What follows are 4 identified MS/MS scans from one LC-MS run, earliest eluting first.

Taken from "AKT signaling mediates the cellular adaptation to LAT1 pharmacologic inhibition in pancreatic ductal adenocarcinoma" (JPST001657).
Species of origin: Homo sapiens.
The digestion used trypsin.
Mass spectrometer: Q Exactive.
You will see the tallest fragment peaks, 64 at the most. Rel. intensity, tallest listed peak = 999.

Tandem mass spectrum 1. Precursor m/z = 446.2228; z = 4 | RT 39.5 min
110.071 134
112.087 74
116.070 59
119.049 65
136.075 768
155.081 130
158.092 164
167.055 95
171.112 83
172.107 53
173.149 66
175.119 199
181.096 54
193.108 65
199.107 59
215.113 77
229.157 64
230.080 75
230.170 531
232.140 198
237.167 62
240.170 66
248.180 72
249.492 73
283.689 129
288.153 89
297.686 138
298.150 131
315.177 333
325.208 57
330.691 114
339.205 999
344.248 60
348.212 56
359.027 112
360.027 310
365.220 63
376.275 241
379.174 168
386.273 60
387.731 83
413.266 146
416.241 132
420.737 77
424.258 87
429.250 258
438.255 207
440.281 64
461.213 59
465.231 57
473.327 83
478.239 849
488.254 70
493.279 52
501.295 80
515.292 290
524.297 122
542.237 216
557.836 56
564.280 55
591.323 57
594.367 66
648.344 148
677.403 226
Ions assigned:
| m/z | ion |
|---|---|
| 110.071 | imm. H |
| 112.087 | imm. R-NH3 |
| 136.075 | imm. Y |
| 155.081 | PG internal |
| 158.092 | y(1)-NH3 |
| 171.112 | GI internal |
| 175.119 | y(1) |
| 181.096 | PT-H2O internal |
| 199.107 | PT internal |
| 215.113 | y(2)-NH3 |
| 229.157 | b(2)(2+) |
| 230.170 | cleaved tag |
| 232.140 | y(2) |
| 297.686 | b(3)(2+) |
| 315.177 | y(3)-CH4SO |
| 339.205 | b(4)-H3PO4(2+) |
| 379.174 | y(3) |
| 386.273 | b(1) |
| 387.731 | b(5)-H3PO4(2+) |
| 438.255 | b(6)-H3PO4(2+) |
| 440.281 | b(2)-NH3 |
| 478.239 | b(6)-H2O(2+) |
| 515.292 | b(8)-H3PO4(2+) |
| 542.237 | y(4) |
| 564.280 | b(8)(2+) |
| 591.323 | y(5)-CH4SO |
| 594.367 | b(3) |
| 648.344 | y(6)-CH4SO |
| 677.403 | b(4)-H3PO4 |
Candidates, best first: {"(tmt)-RAHT(ph)PTPGIYM(ox)GR": "probable, 95%"}
Intensity explained: 66%

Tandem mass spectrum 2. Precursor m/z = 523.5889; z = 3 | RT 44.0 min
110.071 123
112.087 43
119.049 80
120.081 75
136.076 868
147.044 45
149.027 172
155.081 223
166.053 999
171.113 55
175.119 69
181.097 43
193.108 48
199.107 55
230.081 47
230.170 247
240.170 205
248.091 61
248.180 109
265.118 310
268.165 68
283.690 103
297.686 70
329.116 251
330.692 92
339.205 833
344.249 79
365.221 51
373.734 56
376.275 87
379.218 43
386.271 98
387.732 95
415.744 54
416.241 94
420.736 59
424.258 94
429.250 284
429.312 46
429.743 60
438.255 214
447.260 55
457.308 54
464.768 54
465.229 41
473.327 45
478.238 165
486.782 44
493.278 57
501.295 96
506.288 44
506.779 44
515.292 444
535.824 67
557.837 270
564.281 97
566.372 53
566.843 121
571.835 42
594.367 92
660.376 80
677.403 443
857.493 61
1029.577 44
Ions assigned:
| m/z | ion |
|---|---|
| 110.071 | imm. H |
| 112.087 | imm. R-NH3 |
| 136.076 | imm. Y |
| 155.081 | PG internal |
| 166.053 | y(1) |
| 171.113 | GI internal |
| 181.097 | PT-H2O internal |
| 199.107 | PT internal |
| 230.170 | cleaved tag |
| 265.118 | y(2)-CH4SO |
| 268.165 | PGI internal |
| 297.686 | b(3)(2+) |
| 329.116 | y(2) |
| 339.205 | b(4)-H3PO4(2+) |
| 386.271 | b(1) |
| 387.732 | b(5)-H3PO4(2+) |
| 429.312 | a(2) |
| 438.255 | b(6)-H3PO4(2+) |
| 457.308 | b(2) |
| 478.238 | b(6)-H2O(2+) |
| 486.782 | b(7)-H3PO4(2+) |
| 515.292 | b(8)-H3PO4(2+) |
| 564.281 | b(8)(2+) |
| 566.372 | a(3) |
| 571.835 | b(9)-H3PO4(2+) |
| 594.367 | b(3) |
| 677.403 | b(4)-H3PO4 |
| 1029.577 | b(8)-H3PO4 |
Candidates, best first: {"(tmt)-RAHT(ph)PTPGIYM(ox)": "probable, 95%"}
Intensity explained: 66%
Cleavage: one end was not made by the enzyme

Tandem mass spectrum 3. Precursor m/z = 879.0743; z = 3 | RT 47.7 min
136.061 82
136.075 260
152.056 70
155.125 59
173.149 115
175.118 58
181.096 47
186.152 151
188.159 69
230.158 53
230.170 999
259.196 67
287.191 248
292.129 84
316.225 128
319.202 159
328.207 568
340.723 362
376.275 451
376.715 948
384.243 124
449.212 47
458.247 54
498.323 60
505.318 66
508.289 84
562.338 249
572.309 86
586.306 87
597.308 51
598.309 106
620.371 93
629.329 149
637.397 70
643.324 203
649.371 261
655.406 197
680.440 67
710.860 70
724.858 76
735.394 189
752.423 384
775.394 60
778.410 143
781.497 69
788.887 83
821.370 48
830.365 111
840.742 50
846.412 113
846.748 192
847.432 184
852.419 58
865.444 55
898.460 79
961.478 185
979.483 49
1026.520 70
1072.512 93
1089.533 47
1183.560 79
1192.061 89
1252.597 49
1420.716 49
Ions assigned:
| m/z | ion |
|---|---|
| 136.075 | imm. Y |
| 230.170 | cleaved tag |
| 259.196 | a(1) |
| 287.191 | b(1) |
| 292.129 | YQ internal |
| 319.202 | b(4)(2+) |
| 376.275 | y(1) |
| 376.715 | b(5)(2+) |
| 384.243 | b(2) |
| 505.318 | y(2) |
| 562.338 | y(3) |
| 620.371 | b(4)-NH3 |
| 637.397 | b(4) |
| 649.371 | y(4) |
| 735.394 | b(5)-NH3 |
| 752.423 | b(5) |
| 778.410 | y(5) |
| 846.412 | parent-H3PO4(3+) |
| 846.748 | parent-H3PO4(3+) M+1 |
| 847.432 | y(6)-H2O |
| 865.444 | y(6) |
| 961.478 | y(7)-H2O |
| 979.483 | y(7) |
| 1089.533 | y(8)-H2O |
| 1252.597 | y(9)-H2O |
Candidates, best first: {"(tmt)-GPPRN(deam)Y(ph)QQNYQNSESGEK(tmt)": "probable, 85%"}
Intensity explained: 58%

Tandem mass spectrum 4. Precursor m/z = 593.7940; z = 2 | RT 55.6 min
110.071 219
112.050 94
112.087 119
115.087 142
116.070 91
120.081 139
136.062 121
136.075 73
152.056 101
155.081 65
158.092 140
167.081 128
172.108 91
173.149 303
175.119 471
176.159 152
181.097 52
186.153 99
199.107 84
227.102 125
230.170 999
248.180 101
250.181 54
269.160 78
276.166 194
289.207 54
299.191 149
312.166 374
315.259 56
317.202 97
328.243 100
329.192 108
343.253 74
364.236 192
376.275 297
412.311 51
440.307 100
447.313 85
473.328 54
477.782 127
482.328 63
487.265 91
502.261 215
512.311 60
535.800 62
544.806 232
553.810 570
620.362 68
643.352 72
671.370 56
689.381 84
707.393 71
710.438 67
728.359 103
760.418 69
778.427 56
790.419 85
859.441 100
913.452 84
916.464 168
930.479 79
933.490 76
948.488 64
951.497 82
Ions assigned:
| m/z | ion |
|---|---|
| 112.087 | imm. R-NH3 |
| 120.081 | imm. F |
| 158.092 | y(1)-NH3 |
| 175.119 | y(1) |
| 230.170 | cleaved tag |
| 312.166 | y(3)-NH3 |
| 329.192 | y(3) |
| 487.265 | y(5) |
| 544.806 | parent-H3PO4(2+) |
| 643.352 | y(7) |
| 689.381 | b(5)-H3PO4 |
| 760.418 | b(6)-H3PO4 |
| 790.419 | y(8) |
Candidates, best first: {"(tmt)-S(ph)FGVSAPGR": "probable, 95%"}
Intensity explained: 34%
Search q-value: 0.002
Cleavage: one end was not made by the enzyme